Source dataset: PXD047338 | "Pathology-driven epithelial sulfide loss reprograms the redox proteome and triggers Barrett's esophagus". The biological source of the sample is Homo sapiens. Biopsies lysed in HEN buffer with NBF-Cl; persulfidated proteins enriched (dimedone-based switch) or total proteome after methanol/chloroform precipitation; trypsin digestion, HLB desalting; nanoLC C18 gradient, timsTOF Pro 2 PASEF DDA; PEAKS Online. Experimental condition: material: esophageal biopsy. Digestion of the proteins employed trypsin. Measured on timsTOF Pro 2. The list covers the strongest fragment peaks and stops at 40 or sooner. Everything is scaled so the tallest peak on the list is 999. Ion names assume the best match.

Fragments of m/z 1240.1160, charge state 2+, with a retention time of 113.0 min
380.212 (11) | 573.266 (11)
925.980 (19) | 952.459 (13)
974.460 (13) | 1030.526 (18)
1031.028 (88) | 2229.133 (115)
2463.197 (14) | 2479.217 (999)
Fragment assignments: y20 2+ 1031.028, y22 2229.133, b6 573.266, b11 952.459, precursor 2479.217
Suggested sequence: YSPAPGGPPGAPTELLQQLEAEEK - tentative, 60%
Observed mass: 2478.217 Da